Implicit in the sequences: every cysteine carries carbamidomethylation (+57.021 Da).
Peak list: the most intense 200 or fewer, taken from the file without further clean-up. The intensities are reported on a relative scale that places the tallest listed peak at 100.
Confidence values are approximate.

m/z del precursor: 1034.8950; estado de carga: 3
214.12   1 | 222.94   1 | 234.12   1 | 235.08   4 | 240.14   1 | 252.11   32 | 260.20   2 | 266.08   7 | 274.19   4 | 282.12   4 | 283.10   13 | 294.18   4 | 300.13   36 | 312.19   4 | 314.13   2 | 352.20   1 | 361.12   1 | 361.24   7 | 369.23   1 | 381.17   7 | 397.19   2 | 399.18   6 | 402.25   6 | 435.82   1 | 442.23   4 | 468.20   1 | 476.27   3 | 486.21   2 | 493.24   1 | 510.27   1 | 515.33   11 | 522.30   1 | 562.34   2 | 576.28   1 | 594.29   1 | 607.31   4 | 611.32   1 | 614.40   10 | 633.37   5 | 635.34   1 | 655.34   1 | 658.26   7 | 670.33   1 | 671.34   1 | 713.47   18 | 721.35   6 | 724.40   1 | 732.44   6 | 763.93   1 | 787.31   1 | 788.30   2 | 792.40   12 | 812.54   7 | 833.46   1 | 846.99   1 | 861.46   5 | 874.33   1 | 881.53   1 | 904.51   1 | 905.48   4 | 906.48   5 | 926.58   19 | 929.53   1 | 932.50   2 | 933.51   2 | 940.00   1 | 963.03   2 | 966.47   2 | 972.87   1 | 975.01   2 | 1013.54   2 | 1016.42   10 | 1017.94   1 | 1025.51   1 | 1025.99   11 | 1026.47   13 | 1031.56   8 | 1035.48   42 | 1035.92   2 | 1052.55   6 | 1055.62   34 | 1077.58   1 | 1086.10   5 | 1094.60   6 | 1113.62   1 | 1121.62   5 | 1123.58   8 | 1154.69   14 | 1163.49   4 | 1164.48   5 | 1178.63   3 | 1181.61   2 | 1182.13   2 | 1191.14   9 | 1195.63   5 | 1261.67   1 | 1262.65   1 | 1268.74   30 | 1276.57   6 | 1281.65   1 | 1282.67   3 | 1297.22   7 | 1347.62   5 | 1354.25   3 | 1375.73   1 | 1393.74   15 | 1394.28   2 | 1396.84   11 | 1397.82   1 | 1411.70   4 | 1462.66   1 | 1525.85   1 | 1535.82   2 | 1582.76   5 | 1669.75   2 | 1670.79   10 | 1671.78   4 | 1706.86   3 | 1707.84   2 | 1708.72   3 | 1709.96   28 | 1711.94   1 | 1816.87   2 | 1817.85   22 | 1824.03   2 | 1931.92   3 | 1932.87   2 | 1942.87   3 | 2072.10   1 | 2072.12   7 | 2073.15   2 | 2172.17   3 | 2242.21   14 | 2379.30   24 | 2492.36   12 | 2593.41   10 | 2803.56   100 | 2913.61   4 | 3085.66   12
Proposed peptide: NGQPITLHAVFTNPSEKNVENVVVLQVR
Confidence: 0.99
PTMs: none
Monoisotopic mass: 3101.6622 Da
Share of listed intensity explained: 59%
Cleavages seen: 23 of 27
Protein match: Uncharacterized protein (NVIE_003100, A0A060HCP5)
Location: 92-119
Taxon: Nitrososphaera viennensis
Neutral mass: 3101.663 Da
Residues whose order the peaks leave open: N1-Q3, P14-S15, V27-R28
Fragment annotation:
ion	m/z
y2 +VR	274.19
y3 +Q	402.25
y4 +L	515.33
y5 +V	614.40
y6 +V	713.47
y7 +V	812.54
y8 +N	926.58
y9 +E	1055.62
y10 +V	1154.69
y11 +N	1268.74
y12 +K	1396.84
y13 +E	1525.85
y15 +PS	1709.96
y16 +N	1824.03
y17(2+) +T	963.03
y18 +F	2072.12
y19(2+) +V	1086.10
y20 +A	2242.21
y20(2+)	1121.62
y21 +H	2379.30
y22 +L	2492.36
y23 +T	2593.41
y23(2+)	1297.22
y25 +PI	2803.56
b3 +NGQ	300.13
b4 +P	397.19
b5 +I	510.27
b6 +T	611.32
b7 +L	724.40
b8 +H	861.46
b9 +A	932.50
b10 +V	1031.56
b11 +F	1178.63
b13 +TN	1393.74
b16 +PSE	1706.86
b18(2+) +KN	975.01
b22(2+)	1195.63
y19-17(2+)	1077.58
y21-17(2+)	1181.61
y26-18	2913.61
b3-18	282.12
b3-17	283.10
b5-17	493.24
b6-17	594.29
b10-18	1013.54
b12-18	1261.67
b12-17	1262.65
b13-18	1375.73
a8	833.46
a9	904.51
int. NV	214.12
int. PIT-18	294.18
int. PIT	312.19
int. PSE	314.13
int. TLH	352.20
int. PSEK	442.23
int. PITLH	562.34
int. PITLHA	633.37
int. PSEKNV	655.34

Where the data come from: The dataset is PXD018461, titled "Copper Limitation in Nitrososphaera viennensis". Sample species: Nitrososphaera viennensis EN76. Protease: trypsin. MS instrument: Q Exactive Plus. Fragment peaks have been charge-reduced to 1+ wherever their charge could be determined.